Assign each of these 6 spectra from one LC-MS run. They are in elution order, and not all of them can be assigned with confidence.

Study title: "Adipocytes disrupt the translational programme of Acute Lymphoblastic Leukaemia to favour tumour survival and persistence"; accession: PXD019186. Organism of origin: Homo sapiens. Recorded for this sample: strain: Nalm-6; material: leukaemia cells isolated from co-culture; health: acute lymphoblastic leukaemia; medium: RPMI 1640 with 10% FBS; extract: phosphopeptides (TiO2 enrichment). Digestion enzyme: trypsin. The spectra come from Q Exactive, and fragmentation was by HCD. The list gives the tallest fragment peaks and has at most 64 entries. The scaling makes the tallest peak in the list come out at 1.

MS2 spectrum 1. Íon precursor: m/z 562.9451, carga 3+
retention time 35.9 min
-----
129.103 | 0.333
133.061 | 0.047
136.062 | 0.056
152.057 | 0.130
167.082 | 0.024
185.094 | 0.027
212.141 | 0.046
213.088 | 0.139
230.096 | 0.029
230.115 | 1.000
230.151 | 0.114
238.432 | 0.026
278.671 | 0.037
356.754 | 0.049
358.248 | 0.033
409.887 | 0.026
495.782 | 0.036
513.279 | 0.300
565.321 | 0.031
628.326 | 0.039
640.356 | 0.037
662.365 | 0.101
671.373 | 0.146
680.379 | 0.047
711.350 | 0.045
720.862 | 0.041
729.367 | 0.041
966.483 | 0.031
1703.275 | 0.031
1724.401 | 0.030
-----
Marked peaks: {"y1 +N": 133.06, "y2 +P": 230.12, "b2 +KT": 230.15, "b3 +K": 358.25, "b11(2+)": 628.33, "b13(2+) +TT": 729.37, "y2-NH3": 213.09, "b2-H2O": 212.14, "b13-H3PO4(2+)": 680.38, "b13-NH3(2+)": 720.86}
Call: KTKPPRPDS[+79.9663]PATTPN, strong, 85%

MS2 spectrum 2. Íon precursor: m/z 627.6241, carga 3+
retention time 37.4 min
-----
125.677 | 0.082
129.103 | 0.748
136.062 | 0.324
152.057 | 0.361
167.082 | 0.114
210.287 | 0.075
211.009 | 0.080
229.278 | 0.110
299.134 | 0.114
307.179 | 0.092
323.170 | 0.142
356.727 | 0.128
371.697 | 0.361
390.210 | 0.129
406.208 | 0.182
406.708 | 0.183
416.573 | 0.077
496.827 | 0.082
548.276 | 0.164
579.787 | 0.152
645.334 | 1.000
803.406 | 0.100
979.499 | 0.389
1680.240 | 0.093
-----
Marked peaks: {"y4": 390.21, "y6 +GT": 548.28, "y7 +P": 645.33, "y7(2+)": 323.17, "y8(2+) +P": 371.70, "y9-H3PO4(2+)": 406.21, "y11-H3PO4": 979.50, "int. PNS": 299.13, "y9-H3PO4(2+) iso1": 406.71}
Call: STKPNSSTPAS[+79.9663]PPGTASGR picked at isotope +1, strong, 90%

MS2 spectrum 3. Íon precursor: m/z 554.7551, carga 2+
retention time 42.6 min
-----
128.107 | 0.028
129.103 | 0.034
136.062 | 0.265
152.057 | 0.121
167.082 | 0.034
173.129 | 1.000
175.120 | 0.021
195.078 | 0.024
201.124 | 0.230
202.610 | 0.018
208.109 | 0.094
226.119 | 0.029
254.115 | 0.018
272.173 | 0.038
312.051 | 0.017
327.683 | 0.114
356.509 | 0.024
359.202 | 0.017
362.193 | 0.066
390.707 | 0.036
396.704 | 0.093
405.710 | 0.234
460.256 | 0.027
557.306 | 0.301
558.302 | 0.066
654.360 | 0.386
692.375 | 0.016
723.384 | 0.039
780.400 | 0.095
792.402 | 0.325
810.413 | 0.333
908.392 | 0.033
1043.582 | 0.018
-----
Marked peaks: {"y1 +R": 175.12, "y2 +P": 272.17, "y3 +S": 359.20, "y4 +T": 460.26, "y5 +P": 557.31, "y6 +P": 654.36, "y6(2+)": 327.68, "y8 +SS[+79.9663]": 908.39, "b2 +TV": 201.12, "y7-H3PO4": 723.38, "y7-H3PO4(2+)": 362.19, "y8-H3PO4": 810.41, "y8-H3PO4(2+)": 405.71, "a2": 173.13}
Call: TVSS[+79.9663]PPTSPR, very strong, 98%

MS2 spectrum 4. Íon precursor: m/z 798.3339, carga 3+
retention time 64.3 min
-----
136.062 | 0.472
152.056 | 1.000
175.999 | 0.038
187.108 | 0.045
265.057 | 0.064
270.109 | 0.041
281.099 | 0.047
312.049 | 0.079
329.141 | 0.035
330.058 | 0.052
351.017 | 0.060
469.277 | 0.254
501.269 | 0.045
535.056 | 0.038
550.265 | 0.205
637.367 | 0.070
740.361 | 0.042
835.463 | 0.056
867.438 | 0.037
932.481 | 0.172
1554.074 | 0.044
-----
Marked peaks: {"y4": 469.28, "y6 +PA": 637.37, "y8 +PT": 835.46, "y10(2+) +PS[+79.9663]": 550.27, "y10-H3PO4(2+)": 501.27, "b3-H2O": 270.11}
Call: ESAAPAS[+79.9663]PAPS[+79.9663]PAPS[+79.9663]PTPAPPQK, very weak, 35%; else ES[+79.9663]AAPASPAPS[+79.9663]PAPS[+79.9663]PTPAPPQK, very weak, 10%; else ES[+79.9663]AAPAS[+79.9663]PAPSPAPS[+79.9663]PTPAPPQK, very weak, 5%

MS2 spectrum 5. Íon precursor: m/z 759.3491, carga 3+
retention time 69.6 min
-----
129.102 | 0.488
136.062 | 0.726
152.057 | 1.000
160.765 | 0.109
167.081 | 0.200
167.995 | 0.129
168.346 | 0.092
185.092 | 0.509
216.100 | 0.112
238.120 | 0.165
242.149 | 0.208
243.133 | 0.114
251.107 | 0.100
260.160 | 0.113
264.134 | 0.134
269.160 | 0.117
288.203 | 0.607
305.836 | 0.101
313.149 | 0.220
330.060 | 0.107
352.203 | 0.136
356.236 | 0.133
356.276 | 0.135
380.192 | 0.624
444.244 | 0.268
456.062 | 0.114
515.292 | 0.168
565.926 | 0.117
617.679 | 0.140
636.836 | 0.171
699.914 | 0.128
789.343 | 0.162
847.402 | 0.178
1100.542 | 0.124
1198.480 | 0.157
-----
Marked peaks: {"y2 +QL": 260.16, "y4 +PS": 444.24, "b2 +SP": 185.09, "b11": 1198.48, "b15(2+)": 789.34, "y2-H2O": 242.15, "y2-NH3": 243.13, "b2-H2O": 167.08, "int. QPS": 313.15, "int. GQPP": 380.19}
Call: SPS[+79.9663]PPTQHTGQPPGQPSAPSQL, weak, 50%; else S[+79.9663]PSPPTQHTGQPPGQPSAPSQL, very weak, 20%; else SPSPPTQHT[+79.9663]GQPPGQPSAPSQL, very weak, 10%; else SPSPPT[+79.9663]QHTGQPPGQPSAPSQL, very weak, 10%

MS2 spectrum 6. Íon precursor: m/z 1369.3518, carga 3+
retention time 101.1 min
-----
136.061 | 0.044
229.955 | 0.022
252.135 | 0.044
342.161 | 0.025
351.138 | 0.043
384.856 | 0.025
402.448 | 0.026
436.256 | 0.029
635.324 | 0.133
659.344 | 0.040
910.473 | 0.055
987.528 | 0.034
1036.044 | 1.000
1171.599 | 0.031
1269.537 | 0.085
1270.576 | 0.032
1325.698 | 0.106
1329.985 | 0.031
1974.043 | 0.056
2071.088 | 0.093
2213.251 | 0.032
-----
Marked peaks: {"y16": 1974.04, "y16(2+)": 987.53, "y17 +P": 2071.09, "y17(2+)": 1036.04}
Call: YIHS[+79.9663]PLPSAVLQIM[+15.9949]EKMPLQKLC[+57.0215]NQITS[+79.9663]LLPTHK picked at isotope +1, very weak, 10%; else YIHS[+79.9663]PLPSAVLQIM[+15.9949]EKMPLQKLC[+57.0215]NQITSLLPT[+79.9663]HK picked at isotope +1, very weak, 10%; else YIHS[+79.9663]PLPSAVLQIM[+15.9949]EKMPLQKLC[+57.0215]NQIT[+79.9663]SLLPTHK picked at isotope +1, very weak, 5%